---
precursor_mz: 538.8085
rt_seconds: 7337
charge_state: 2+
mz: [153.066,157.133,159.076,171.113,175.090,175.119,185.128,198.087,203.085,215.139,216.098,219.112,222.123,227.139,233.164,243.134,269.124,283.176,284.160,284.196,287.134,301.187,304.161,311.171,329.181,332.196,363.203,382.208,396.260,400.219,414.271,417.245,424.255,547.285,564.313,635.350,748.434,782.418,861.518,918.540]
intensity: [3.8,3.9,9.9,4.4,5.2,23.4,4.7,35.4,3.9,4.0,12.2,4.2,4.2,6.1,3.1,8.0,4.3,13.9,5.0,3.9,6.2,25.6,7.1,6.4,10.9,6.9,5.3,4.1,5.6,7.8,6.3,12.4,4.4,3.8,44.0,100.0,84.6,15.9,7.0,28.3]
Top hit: GTGLLAFLER
Reliability: 0.99
Chemical formula: C49H81N13O14
Share of listed intensity explained: 84%
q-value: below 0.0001
Precursor neutral mass: 1075.602 Da
Residues whose order the peaks leave open: G1-T2
What each peak is: 635.350 [y5], 748.434 [y6], 564.313 [y4], 198.087 [b3-18], 918.540 [y8], 301.187 [a4], 175.119 [y1], 417.245 [y3], 216.098 [b3], 329.181 [b4], 159.076 [b2], 243.134 [int(LE)], 400.219 [y3-17], 304.161 [y2], 861.518 [y7], 332.196 [int(LAF)], 311.171 [b4-18], 287.134 [y2-17], 185.128 [int(LA)], 171.113 [int(GL)], 424.255 [b5-18], 219.112 [int(AF)], 215.139 [int(LE-28)], 157.133 [int(LA-28)], 284.196 [int(GLL)], 547.285 [y4-17]

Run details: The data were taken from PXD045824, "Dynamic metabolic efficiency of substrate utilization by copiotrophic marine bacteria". The study's record names Alteromonas macleodii and Ruegeria pomeroyi DSS-3. Protein extracts, tryptic digest; trap and C18 Reprosil-Gold nanoLC column, 190 min formic acid/acetonitrile gradient; Orbitrap Fusion, orbitrap MS1 at 240000 resolution, data-dependent ion-trap MS/MS, label-free. Conditions of this sample: strain: DSS-3; material: cells; medium: acetate. Enzymatic digestion was performed using trypsin. Acquisition was done on Orbitrap Fusion.